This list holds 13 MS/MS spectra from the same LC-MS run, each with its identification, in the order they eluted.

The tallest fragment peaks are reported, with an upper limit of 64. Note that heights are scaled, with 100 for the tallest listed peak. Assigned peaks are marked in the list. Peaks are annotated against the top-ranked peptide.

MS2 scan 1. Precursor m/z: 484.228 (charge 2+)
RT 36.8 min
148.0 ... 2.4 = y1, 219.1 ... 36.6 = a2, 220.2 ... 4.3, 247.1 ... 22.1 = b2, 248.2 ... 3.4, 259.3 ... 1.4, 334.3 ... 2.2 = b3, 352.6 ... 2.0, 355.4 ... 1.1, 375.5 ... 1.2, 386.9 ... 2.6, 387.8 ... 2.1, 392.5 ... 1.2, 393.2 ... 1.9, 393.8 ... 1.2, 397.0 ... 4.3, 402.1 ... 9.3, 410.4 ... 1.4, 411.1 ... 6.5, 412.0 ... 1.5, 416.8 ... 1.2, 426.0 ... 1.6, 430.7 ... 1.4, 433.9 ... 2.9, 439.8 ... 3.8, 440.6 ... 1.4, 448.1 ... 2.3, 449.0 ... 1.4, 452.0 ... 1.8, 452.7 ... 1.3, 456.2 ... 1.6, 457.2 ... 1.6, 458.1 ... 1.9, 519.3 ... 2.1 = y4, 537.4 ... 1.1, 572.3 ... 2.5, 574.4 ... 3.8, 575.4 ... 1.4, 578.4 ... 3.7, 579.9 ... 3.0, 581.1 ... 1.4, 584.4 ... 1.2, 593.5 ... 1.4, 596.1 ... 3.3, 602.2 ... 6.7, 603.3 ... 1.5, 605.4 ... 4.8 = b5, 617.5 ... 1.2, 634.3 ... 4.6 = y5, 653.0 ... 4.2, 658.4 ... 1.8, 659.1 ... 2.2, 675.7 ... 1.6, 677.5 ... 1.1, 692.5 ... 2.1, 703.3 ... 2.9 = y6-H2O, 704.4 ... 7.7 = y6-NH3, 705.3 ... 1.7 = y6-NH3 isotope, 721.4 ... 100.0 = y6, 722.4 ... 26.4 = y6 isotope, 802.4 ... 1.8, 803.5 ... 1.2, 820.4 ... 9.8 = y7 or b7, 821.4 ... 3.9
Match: FVSDRSQE
Confidence: 99%
Bond coverage: 5 of 7; Precursor neutral mass: 966.441 Da; Stretches of unproven order: F1-V2, S6-Q7

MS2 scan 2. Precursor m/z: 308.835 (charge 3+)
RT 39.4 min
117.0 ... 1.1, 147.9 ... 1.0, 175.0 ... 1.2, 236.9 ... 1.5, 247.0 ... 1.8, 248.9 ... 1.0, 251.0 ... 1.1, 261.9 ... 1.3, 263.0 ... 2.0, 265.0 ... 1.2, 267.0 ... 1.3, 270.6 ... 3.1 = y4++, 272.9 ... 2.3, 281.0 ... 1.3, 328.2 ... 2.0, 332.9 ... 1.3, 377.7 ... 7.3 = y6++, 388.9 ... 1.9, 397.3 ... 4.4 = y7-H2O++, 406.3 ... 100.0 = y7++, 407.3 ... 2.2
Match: IGVDHRVE
Confidence: 99%
Bond coverage: 3 of 7; Precursor neutral mass: 923.483 Da; Stretches of unproven order: V3-D4, H5-E8

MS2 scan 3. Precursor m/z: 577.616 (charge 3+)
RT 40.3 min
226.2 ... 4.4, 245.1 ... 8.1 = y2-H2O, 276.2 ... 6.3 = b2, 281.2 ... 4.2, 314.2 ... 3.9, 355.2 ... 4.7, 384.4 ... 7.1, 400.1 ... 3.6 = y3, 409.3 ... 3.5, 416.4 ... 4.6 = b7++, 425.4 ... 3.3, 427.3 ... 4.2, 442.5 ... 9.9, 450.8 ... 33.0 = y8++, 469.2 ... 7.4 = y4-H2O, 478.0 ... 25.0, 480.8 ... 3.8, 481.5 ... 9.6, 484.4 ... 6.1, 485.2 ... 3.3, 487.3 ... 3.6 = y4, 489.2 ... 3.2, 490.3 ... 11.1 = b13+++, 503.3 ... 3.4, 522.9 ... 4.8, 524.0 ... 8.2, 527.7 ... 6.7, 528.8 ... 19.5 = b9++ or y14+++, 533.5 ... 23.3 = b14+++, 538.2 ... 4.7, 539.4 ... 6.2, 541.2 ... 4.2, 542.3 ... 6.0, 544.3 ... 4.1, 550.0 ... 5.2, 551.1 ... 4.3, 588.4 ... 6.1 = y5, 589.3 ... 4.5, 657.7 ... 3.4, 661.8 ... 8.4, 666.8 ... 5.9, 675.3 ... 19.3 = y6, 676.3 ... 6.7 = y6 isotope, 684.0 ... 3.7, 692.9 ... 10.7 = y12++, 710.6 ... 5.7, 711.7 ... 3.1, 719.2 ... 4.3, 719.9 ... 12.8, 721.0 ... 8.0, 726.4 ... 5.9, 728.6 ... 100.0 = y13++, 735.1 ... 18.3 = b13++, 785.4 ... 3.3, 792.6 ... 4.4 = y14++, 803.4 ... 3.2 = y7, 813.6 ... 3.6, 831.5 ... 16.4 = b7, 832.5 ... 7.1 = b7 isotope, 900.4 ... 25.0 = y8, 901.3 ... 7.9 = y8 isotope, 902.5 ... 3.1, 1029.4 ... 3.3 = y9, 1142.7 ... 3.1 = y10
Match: FKANKLEPQSTSHED
Confidence: 99%
Bond coverage: 13 of 14; Precursor neutral mass: 1729.826 Da; Stretches of unproven order: N4-K5

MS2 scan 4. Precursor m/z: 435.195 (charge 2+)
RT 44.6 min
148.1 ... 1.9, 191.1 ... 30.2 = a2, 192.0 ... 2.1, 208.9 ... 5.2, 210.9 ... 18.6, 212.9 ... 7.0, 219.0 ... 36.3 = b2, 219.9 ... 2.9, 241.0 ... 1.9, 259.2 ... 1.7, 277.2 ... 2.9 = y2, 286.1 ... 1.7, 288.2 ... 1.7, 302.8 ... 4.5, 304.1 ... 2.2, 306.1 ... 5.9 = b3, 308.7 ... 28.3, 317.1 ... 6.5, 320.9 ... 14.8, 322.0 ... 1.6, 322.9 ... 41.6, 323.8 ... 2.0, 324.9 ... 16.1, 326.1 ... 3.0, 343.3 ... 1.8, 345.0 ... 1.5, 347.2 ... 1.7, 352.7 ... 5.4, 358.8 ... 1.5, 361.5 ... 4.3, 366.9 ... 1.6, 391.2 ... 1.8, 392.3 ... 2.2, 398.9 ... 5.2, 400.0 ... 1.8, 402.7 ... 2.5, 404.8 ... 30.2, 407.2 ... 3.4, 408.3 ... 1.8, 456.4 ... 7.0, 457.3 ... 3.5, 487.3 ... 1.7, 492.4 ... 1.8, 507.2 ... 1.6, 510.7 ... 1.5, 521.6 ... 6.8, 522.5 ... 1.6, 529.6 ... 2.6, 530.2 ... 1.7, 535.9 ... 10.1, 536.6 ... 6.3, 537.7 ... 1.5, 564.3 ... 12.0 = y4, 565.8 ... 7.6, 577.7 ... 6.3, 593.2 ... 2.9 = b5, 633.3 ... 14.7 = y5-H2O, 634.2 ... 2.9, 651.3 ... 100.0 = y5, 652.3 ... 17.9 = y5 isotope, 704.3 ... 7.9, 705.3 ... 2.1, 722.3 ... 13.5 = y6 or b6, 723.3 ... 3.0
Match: FASMREE
Confidence: 99%
Bond coverage: 3 of 6; Precursor neutral mass: 868.375 Da; Stretches of unproven order: F1-A2, M4-R5

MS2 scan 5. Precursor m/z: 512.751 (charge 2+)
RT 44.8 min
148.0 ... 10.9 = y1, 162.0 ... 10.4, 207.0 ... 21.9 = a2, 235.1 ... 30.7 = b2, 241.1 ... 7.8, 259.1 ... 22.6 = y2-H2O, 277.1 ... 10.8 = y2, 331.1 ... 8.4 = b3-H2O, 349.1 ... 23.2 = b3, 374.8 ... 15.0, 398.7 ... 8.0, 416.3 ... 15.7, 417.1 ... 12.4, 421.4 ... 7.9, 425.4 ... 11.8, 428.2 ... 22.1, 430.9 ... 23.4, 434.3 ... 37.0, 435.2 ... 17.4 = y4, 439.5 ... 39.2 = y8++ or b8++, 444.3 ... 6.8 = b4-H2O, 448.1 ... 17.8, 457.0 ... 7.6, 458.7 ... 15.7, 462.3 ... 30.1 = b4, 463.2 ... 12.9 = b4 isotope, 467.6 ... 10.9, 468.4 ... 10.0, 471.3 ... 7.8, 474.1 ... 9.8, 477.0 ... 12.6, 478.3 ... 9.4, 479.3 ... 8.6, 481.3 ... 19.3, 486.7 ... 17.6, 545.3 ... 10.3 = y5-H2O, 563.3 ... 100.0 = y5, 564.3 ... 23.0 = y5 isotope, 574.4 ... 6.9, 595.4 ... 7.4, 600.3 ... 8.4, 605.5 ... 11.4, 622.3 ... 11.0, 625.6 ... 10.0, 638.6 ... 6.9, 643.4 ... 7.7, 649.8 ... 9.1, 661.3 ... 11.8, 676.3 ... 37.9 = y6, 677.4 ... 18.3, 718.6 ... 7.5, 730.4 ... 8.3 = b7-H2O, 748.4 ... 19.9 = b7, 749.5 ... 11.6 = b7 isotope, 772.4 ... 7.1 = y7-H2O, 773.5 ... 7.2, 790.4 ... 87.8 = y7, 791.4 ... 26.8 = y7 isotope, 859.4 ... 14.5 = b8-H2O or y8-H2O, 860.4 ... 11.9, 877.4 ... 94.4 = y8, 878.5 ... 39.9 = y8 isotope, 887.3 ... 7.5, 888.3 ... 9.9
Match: FSNIKSAEE
Confidence: 95%
Bond coverage: 7 of 8; Precursor neutral mass: 1023.487 Da; Stretches of unproven order: S6-A7

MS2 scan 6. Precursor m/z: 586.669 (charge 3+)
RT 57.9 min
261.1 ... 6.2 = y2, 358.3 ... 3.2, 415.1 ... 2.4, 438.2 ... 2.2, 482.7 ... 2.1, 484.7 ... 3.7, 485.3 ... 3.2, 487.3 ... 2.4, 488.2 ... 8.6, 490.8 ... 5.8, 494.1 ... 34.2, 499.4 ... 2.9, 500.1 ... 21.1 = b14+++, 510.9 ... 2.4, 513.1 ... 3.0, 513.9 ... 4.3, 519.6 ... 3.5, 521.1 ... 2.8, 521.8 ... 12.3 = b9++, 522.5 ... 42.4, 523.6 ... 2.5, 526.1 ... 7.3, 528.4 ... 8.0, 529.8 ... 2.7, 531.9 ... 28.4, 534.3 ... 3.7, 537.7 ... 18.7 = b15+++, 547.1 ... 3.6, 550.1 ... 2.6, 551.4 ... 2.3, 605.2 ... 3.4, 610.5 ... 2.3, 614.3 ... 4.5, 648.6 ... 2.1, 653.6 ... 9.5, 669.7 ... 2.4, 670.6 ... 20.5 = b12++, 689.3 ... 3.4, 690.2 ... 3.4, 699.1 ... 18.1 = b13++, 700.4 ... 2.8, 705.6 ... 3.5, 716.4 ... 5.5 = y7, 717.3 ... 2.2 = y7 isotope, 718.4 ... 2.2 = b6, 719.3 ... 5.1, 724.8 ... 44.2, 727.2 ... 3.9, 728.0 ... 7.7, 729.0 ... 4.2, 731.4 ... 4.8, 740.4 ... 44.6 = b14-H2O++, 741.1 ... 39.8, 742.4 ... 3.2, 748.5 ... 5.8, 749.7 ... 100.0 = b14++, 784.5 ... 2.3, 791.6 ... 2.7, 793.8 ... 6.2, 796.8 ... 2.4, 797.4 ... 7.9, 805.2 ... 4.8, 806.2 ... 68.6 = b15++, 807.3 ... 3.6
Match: ARFSKKQPVPSLGTIE
Confidence: 99%
Bond coverage: 6 of 15; Precursor neutral mass: 1756.985 Da; Stretches of unproven order: A1-K6, Q7-V9, P10-L12

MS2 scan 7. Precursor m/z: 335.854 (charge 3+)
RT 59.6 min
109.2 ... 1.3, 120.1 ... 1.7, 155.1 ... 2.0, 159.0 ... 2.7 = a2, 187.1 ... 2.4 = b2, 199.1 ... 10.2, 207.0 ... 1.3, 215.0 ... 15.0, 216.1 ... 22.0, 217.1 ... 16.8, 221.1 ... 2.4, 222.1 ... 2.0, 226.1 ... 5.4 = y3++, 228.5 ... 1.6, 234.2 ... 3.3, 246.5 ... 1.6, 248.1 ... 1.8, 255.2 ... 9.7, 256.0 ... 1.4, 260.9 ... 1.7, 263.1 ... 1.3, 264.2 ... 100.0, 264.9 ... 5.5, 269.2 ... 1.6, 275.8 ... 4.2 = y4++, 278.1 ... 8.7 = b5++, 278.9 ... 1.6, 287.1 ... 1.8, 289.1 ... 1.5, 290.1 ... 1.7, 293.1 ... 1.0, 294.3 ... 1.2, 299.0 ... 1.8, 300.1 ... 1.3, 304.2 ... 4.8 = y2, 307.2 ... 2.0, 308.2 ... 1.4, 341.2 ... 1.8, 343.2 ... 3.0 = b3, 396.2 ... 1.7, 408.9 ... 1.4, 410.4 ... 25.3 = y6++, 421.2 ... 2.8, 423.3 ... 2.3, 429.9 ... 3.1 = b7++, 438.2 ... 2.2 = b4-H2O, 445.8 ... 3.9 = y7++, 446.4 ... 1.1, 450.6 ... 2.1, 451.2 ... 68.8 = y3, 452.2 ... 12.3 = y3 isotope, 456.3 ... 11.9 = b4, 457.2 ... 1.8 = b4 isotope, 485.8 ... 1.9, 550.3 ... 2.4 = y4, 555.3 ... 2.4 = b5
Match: DARLVFRE
Confidence: 99%
Bond coverage: 7 of 7; Precursor neutral mass: 1004.540 Da; Stretches of unproven order: none

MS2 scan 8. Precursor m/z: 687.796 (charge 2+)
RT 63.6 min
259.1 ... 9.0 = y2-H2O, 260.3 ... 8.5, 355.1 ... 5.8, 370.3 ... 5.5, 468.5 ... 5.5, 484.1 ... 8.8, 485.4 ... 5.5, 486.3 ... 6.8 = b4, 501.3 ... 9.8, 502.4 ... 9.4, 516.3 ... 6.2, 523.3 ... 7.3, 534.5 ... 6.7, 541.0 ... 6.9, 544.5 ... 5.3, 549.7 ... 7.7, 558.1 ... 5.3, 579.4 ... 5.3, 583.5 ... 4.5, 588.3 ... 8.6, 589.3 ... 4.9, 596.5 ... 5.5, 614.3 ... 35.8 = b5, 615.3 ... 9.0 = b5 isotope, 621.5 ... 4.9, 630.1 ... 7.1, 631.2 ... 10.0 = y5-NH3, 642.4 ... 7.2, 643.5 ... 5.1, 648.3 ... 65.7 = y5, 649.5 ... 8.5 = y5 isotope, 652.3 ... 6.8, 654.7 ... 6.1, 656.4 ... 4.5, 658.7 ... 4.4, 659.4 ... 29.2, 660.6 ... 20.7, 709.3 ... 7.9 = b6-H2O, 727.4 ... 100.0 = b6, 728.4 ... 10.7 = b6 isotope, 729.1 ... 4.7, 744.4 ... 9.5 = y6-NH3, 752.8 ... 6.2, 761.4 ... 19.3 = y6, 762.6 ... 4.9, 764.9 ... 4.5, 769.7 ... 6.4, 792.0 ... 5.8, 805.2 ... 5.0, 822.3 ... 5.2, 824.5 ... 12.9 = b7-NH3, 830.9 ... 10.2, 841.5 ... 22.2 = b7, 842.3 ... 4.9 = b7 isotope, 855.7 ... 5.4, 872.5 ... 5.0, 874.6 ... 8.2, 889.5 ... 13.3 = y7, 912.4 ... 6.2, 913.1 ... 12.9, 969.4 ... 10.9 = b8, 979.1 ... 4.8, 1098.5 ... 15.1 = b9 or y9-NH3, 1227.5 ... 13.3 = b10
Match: MQPEQLNQEEE
Confidence: 99%
Bond coverage: 6 of 10; Precursor neutral mass: 1373.577 Da; Stretches of unproven order: M1-E4

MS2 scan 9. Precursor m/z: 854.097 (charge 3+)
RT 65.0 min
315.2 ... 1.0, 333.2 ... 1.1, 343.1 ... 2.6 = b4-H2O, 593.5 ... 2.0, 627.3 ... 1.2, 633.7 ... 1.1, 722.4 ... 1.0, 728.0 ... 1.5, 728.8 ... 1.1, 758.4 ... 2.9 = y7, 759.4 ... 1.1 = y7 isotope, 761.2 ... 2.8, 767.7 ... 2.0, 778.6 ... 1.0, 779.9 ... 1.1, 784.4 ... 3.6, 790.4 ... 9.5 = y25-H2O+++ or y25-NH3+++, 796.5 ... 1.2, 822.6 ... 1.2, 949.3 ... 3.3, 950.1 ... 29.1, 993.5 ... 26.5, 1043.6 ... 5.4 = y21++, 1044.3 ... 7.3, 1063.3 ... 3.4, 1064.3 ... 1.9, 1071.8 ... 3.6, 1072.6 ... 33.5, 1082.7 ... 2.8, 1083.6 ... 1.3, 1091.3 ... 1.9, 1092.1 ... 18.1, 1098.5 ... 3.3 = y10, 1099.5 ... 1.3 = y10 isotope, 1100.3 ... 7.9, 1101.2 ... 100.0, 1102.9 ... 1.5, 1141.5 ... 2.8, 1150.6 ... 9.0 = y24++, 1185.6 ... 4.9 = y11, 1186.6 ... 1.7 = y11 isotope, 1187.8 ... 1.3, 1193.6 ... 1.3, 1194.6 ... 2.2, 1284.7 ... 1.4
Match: SSSVGGTSPATASSVVSPNEPKLSGKE
Confidence: 90%
Bond coverage: 5 of 26; Precursor neutral mass: 2559.269 Da; Stretches of unproven order: V4-G6, T7-V16, P18-E20, P21-E27

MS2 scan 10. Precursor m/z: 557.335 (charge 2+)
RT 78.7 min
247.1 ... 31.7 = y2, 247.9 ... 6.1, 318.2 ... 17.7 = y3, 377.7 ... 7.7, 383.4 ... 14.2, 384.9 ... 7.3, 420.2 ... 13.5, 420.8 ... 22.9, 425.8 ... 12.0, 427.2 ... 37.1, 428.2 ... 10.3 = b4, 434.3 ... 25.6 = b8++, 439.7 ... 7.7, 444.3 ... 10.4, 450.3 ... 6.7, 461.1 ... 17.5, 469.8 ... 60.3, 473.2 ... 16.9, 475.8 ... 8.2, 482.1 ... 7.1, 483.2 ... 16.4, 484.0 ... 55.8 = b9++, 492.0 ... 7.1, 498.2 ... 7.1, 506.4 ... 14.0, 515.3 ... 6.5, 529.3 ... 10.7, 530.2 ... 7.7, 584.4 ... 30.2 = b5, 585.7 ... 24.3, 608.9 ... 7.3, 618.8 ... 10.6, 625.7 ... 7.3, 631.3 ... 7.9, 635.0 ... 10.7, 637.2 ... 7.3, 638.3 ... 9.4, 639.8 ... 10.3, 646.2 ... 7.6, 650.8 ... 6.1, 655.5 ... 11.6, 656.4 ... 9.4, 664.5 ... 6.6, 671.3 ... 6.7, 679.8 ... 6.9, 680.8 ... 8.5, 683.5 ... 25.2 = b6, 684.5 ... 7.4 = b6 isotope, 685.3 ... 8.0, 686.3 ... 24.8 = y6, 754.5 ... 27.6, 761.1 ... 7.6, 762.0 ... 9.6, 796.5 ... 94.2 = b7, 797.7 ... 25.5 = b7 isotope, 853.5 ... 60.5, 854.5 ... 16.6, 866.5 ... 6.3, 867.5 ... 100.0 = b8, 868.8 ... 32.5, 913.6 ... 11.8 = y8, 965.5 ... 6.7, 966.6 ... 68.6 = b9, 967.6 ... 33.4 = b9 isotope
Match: ISNLRVLAVE
Confidence: 99%
Bond coverage: 7 of 9; Precursor neutral mass: 1112.655 Da; Stretches of unproven order: I1-S2, N3-L4

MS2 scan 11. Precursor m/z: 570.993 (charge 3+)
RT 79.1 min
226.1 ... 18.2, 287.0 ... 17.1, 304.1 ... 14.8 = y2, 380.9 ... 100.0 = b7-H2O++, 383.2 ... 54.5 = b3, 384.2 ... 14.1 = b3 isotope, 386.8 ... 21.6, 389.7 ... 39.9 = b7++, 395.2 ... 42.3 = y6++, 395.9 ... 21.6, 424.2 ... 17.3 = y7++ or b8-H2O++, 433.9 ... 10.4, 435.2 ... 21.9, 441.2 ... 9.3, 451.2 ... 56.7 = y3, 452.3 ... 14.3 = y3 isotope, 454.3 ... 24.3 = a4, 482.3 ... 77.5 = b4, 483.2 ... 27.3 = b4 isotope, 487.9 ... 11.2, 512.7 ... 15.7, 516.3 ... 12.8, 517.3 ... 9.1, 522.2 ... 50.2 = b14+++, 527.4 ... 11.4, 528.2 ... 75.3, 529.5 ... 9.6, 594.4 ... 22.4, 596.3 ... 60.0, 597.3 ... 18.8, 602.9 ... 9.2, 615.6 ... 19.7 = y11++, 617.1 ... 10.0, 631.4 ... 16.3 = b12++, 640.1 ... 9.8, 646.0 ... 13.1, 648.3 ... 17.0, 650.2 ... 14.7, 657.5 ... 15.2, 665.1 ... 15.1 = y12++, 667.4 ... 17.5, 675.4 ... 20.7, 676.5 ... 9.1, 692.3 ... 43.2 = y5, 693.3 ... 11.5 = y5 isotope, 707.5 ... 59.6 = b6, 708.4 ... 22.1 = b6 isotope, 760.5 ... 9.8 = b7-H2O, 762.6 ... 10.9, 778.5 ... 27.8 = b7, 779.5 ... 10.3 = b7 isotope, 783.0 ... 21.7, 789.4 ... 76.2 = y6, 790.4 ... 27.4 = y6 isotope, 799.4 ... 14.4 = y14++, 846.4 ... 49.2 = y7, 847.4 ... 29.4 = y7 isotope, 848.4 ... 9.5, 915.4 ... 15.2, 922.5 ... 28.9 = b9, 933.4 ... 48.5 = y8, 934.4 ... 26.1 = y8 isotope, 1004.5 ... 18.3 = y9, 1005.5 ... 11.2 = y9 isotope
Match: (ac)-ALRVPKASGPQLFRE
Confidence: 99%
Bond coverage: 11 of 14; Precursor neutral mass: 1709.957 Da; Stretches of unproven order: L2-R3, P5-K6, Q11-L12

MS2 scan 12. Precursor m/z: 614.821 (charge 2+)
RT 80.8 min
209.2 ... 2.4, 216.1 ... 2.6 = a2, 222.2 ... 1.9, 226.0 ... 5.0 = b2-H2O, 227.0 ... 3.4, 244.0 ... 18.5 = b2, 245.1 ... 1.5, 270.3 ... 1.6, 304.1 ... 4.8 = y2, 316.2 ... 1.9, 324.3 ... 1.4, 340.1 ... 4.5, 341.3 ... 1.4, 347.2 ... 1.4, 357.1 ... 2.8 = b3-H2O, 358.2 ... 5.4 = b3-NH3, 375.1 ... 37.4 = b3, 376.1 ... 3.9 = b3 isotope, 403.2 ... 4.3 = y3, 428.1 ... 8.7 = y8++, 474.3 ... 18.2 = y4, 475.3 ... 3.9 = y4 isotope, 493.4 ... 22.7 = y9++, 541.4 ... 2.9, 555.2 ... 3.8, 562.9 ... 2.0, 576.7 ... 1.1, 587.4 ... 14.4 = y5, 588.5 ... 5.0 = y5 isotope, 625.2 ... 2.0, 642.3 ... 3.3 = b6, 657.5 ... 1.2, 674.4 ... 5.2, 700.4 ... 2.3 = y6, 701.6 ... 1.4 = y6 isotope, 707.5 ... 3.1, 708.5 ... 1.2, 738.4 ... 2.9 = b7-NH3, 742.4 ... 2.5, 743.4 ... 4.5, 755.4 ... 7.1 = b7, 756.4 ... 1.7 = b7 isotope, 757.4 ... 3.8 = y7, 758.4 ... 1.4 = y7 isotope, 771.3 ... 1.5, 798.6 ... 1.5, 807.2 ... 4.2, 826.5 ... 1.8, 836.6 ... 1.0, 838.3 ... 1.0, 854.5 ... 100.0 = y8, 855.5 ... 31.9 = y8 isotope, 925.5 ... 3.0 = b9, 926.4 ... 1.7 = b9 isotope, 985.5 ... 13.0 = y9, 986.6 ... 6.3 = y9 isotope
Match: NEMPGLIAVRE
Confidence: 99%
Bond coverage: 8 of 10; Precursor neutral mass: 1227.627 Da; Stretches of unproven order: N1-E2, R10-E11

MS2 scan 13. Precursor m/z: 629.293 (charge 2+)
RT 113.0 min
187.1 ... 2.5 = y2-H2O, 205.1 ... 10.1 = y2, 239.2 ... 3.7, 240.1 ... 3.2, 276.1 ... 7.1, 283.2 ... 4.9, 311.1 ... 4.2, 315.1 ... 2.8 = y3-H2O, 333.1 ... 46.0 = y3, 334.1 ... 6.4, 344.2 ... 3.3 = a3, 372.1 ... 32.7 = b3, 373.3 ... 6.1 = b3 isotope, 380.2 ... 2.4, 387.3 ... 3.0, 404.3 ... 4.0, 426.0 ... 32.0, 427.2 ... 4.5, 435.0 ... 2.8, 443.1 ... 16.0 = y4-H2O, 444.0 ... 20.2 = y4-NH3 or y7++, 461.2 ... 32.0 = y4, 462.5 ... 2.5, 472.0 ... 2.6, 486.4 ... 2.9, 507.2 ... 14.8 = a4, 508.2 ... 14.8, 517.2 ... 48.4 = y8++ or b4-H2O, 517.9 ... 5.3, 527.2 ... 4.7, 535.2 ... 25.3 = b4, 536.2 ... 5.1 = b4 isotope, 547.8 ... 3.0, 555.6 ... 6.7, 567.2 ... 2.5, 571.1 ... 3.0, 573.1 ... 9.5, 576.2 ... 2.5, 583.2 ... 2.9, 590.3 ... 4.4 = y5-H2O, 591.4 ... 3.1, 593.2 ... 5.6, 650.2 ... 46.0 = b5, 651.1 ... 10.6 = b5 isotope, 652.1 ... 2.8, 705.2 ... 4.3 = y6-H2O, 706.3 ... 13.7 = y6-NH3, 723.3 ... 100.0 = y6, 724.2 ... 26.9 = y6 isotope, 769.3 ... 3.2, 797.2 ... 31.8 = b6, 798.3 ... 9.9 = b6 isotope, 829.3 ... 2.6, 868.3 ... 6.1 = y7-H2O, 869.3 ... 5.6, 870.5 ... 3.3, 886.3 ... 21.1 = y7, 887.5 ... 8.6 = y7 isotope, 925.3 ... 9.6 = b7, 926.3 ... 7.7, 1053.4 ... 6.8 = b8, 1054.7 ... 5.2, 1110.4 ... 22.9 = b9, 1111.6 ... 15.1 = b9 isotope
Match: (pyro)-QIFYDFQKGE
Confidence: 99%
Bond coverage: 7 of 9; Precursor neutral mass: 1256.571 Da; Stretches of unproven order: Q1-F3

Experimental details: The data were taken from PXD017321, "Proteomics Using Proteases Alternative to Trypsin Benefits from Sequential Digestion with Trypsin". Taxon: Schizosaccharomyces pombe OY26. Conditions of this sample: strain: oy26; material: whole cell lysate; extract: in-gel digest with GluC. Enzyme used for proteolysis: Glu-C. The spectra come from LTQ Orbitrap Elite, and fragmentation was by CID. Fragment tolerance: 0.5 m/z.